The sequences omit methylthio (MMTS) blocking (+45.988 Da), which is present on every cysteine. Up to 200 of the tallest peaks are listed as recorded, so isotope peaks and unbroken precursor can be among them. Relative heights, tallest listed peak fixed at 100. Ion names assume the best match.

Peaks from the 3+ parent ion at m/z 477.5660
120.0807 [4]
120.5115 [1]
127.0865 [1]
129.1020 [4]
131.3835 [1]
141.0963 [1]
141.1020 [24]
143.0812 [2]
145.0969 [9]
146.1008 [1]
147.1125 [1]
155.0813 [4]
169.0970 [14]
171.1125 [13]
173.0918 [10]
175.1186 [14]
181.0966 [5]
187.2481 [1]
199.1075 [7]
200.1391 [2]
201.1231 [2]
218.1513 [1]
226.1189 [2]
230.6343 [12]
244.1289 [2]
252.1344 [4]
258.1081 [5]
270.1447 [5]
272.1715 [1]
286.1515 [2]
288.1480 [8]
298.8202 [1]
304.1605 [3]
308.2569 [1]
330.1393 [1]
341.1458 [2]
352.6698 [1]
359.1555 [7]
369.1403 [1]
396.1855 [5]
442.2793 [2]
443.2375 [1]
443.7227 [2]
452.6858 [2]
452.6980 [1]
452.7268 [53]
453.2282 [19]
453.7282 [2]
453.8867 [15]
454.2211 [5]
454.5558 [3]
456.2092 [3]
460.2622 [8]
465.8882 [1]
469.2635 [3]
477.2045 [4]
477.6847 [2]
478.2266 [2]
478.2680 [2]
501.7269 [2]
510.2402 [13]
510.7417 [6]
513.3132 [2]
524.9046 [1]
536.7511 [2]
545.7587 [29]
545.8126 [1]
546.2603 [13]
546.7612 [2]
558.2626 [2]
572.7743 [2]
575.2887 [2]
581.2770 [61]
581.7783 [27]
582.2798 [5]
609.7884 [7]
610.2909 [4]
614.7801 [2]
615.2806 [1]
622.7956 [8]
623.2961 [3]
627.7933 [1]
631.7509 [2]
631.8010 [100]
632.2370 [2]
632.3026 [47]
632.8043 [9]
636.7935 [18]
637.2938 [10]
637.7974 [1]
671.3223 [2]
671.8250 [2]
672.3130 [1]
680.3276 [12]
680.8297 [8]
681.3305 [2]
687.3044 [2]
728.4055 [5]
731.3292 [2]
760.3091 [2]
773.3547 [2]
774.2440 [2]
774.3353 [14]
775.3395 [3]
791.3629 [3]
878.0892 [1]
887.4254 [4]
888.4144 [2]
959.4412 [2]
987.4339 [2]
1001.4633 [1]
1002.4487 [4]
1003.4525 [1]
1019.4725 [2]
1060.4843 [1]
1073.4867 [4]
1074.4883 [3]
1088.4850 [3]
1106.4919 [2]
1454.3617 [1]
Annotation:
  175.1186 y1
  304.1605 y2
  460.2622 y3
  230.6343 y3^2
  575.2887 y4
  288.1480 y4^2
  352.6698 y5^2
  791.3629 y6
  396.1855 y6^2
  452.7268 y7^2
  1019.4725 y8
  510.2402 y8^2
  545.7587 y9^2
  581.2770 y10^2
  631.8010 y11^2
  680.3276 y12^2
  453.8867 y12^3
  169.0970 b2
  270.1447 b3
  286.1515 y2-H2O
  443.2375 y3-NH3
  558.2626 y4-NH3
  687.3044 y5-NH3
  773.3547 y6-H2O
  774.3353 y6-NH3
  887.4254 y7-NH3
  443.7227 y7-H2O^2
  1001.4633 y8-H2O
  1002.4487 y8-NH3
  501.7269 y8-NH3^2
  1073.4867 y9-NH3
  536.7511 y9-H2O^2
  622.7956 y11-H2O^2
  671.3223 y12-H2O^2
  252.1344 b3-H2O
  141.1020 a2
  143.0812 int AA
  145.0969 int TA-CO
  155.0813 int TA-H2O
  171.1125 int PT-CO
  173.0918 int TA
  181.0966 int PT-H2O
  199.1075 int PT
  201.1231 int IS
  226.1189 int TAA-H2O
  244.1289 int TAA
  258.1081 int AAD
  359.1555 int TAAD
  456.2092 int PTAAD
  146.1008 int TA-CO iso1
  453.2282 y7^2 iso1
  453.7282 y7^2 iso2
  454.2211 y12^3 iso1
  454.5558 y12^3 iso2
  510.7417 y8^2 iso1
  546.2603 y9^2 iso1
  546.7612 y9^2 iso2
  581.7783 y10^2 iso1
  582.2798 y10^2 iso2
  623.2961 y11-H2O^2 iso1
  632.3026 y11^2 iso1
  632.8043 y11^2 iso2
  671.8250 y12-H2O^2 iso1
  680.8297 y12^2 iso1
  681.3305 y12^2 iso2
  775.3395 y6-NH3 iso1
  1003.4525 y8-NH3 iso1
  1074.4883 y9-NH3 iso1
Peptide call: APTAADISEDRER (prob. 99%)
Modified residues: none | Calculated monoisotopic mass: 1429.6797 Da | Mass error: -2.5 ppm | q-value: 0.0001 | Observed mass: 1429.676 Da

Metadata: Species sampled: Marchantia polymorpha. The protease here was trypsin. The spectra come from Orbitrap Exploris 480, and fragmentation was by HCD.